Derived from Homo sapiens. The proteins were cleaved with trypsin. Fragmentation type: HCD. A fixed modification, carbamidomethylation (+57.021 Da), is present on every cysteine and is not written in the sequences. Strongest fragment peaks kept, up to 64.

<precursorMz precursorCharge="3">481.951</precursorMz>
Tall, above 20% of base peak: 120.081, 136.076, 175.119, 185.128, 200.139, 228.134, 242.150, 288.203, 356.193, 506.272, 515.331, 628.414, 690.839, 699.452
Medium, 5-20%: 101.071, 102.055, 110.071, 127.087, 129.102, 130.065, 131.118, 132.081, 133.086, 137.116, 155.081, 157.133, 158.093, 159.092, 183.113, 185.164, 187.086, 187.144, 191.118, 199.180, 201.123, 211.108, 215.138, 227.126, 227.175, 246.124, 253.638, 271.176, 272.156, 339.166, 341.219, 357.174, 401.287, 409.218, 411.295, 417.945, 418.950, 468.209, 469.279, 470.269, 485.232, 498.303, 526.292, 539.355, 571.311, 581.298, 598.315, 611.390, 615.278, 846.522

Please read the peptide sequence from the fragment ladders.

Precursor: m/z 481.951; charge: 3+; neutral mass: 1442.831 Da.

From a start of water plus a proton (19.018), the y ions read from the C-terminal end:
y1 175.119: +156.101 = R
y2 288.203: +113.084 = L/I
y3 401.287: +113.084 = L/I
y4 515.331: +114.044 = N
y5 628.414: +113.083 = L/I
y6 699.452: +71.038 = A
y7 846.522: +147.070 = F
Difference between MH+ and the last y ion: 597.32 = a gap (residues unknown)

Starting from a proton (1.007), the b series reads from the N-terminus:
b2 242.150: +241.143 = maybe L/I + Q; order not shown
b3 356.193: +114.043 = N
b4 469.279: +113.086 = L/I
b5 598.315: +129.036 = E

From these steps alone: <gap 241.143>NLEFALNLLR. Leu and Ile weigh the same, so both are written L.

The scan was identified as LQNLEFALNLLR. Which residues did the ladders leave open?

- LQ: calculated 241.143, observed 241.143
The whole peptide comes to 1442.825 Da, against 1442.831 measured.

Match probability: 99%
Identified fragments: imm. Q 101.071, imm. E 102.055, imm. F 120.081, internal AL-CO 157.133, y1-NH3 158.093, y1 175.119, internal AL 185.128, internal LL-CO 199.180, internal NL-CO 200.139, internal LL 227.175, internal NL 228.134, b2 242.150, y2-NH3 271.176, y2 288.203, b3-NH3 339.166, internal LNL 341.219, b3 356.193, internal NLE 357.174, y3 401.287, b4 469.279, y4-NH3 498.303, y4 515.331, b5-NH3 581.298, b5 598.315, y5-NH3 611.390, y5 628.414, y6 699.452, y7 846.522